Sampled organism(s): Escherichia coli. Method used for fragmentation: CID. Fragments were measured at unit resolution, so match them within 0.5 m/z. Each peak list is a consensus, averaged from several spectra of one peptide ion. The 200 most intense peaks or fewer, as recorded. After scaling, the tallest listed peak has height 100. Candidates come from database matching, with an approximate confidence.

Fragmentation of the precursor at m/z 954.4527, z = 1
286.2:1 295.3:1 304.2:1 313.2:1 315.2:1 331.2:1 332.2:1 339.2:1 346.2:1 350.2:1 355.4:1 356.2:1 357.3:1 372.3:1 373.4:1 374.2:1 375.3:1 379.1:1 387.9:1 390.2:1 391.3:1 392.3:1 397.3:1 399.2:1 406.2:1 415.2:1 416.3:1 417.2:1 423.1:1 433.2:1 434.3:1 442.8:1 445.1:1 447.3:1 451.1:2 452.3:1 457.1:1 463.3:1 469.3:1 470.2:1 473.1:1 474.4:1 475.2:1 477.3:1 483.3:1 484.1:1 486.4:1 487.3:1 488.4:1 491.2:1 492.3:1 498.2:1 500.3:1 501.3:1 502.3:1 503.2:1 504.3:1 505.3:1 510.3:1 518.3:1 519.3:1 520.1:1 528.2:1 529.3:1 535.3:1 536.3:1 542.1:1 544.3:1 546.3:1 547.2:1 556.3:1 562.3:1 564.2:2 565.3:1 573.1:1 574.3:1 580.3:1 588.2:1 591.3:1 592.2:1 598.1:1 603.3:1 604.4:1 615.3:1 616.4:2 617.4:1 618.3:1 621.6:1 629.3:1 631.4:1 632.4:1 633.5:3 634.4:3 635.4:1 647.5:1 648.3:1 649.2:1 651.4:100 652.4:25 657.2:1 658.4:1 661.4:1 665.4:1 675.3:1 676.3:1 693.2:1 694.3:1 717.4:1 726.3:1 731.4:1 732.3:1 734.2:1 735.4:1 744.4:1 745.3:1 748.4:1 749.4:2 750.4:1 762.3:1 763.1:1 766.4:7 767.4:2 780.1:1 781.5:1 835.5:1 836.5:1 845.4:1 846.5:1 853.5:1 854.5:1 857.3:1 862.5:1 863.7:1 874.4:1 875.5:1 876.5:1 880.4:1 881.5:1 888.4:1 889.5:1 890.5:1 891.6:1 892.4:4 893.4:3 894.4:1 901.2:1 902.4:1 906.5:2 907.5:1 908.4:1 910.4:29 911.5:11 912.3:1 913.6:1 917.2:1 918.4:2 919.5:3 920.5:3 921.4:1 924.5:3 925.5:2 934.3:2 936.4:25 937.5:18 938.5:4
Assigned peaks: 651.4 [y5], 766.4 [y6], 936.4 [parent-18], 652.4 [y5+i], 767.4 [y6+i]
What it could be: {"TSDFIESR": 0.99}
Formula: C40H63N11O16 | Share of listed intensity explained: 47% | From protein: ADP-L-glycero-D-manno-heptose-6-epimerase (hldD, P67910) | Species: Escherichia coli